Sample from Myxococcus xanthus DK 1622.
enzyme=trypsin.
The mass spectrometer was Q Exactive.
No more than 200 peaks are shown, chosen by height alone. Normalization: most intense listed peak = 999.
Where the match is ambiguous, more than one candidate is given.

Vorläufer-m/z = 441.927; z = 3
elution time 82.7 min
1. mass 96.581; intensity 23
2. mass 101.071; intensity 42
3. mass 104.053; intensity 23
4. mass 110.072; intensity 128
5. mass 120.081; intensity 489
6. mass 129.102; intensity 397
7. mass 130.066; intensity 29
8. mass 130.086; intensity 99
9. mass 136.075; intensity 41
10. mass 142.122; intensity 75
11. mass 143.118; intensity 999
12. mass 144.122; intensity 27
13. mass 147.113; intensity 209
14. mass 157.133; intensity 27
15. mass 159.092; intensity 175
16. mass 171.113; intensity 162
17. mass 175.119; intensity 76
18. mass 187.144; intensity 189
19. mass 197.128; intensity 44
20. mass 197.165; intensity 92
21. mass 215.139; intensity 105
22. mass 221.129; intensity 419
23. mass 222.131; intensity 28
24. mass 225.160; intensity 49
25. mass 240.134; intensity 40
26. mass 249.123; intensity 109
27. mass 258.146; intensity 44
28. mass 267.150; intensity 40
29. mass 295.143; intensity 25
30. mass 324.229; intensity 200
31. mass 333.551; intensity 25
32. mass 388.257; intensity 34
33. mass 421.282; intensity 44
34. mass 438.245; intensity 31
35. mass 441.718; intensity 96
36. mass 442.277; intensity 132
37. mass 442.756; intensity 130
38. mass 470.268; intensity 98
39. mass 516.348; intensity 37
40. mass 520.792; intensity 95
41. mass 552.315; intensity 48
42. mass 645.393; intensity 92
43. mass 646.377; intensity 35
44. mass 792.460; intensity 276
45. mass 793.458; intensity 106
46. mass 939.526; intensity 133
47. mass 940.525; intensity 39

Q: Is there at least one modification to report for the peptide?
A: No modifications to list.

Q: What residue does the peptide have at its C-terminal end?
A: It is lysine (K).

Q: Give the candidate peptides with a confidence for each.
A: GLITFFEKLQK
Match probability: 0.99

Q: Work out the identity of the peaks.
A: 143.12 (a2), 120.08 (F immonium), 221.13 (int. TF-CO), 129.10 (y1-H2O), 792.46 (y6), 147.11 (y1), 187.14 (int. IT-CO), 171.11 (b2), 939.53 (y7), 249.12 (int. TF), 793.46 (y6+i), 215.14 (int. IT), 130.09 (y1-NH3), 470.27 (y7(2+)), 520.79 (y8(2+)), 645.39 (y5), 258.15 (y2-NH3), 197.13 (int. IT-H2O), 101.07 (Q immonium), 267.15 (int. FF-CO), 940.53 (y7+i), 516.35 (y4), 388.26 (y3), 222.13 (int. TF-CO+i), 144.12 (a2+i), 295.14 (int. FF)

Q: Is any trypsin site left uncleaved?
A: After K8; 1 in total.